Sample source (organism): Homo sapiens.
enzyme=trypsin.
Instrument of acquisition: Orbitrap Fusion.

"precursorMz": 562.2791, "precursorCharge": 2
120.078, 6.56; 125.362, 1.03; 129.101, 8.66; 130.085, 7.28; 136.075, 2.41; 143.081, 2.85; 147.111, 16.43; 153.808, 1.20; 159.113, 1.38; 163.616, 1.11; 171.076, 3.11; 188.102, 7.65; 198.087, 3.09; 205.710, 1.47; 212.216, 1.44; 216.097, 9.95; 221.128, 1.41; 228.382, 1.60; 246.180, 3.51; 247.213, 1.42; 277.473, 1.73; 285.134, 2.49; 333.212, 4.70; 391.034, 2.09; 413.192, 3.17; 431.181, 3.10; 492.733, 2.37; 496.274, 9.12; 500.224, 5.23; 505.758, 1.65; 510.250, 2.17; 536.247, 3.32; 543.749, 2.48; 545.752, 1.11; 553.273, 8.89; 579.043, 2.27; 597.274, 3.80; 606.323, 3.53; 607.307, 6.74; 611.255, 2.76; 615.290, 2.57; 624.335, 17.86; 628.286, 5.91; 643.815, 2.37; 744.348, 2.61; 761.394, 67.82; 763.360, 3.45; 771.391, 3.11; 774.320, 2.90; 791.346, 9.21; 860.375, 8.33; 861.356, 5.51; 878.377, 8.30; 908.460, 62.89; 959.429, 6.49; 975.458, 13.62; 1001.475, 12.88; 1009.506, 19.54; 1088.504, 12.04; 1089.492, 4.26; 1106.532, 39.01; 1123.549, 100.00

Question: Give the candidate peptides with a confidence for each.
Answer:
* NTFHQYSVK: secure

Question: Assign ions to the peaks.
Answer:
y1: 147.111
y2: 246.180
y3: 333.212
y4: 496.274
y5: 624.335
y6: 761.394
y7: 908.460
y8: 1009.506
b2: 216.097
b4: 500.224
b5: 628.286
b6: 791.346
b7: 878.377
y1-H2O: 129.101
y1-NH3: 130.085
y5-H2O: 606.323
y5-NH3: 607.307
b2-H2O: 198.087
b5-NH3: 611.255
b6-NH3: 774.320
b7-H2O: 860.375
b7-NH3: 861.356
b7-NH3(2+): 431.181
b8-H2O: 959.429
a2: 188.102
precursor-H2O(2+): 553.273
precursor: 1123.549
internal-FH: 285.134
internal-FHQ: 413.192
imm Y: 136.075

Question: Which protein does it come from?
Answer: Protein S100-A9 (S100A9, P06702), residues 17 to 25.

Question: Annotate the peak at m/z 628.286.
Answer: m/z 628.286 is b5: the first 5 residues (NTFHQ), charge 1+.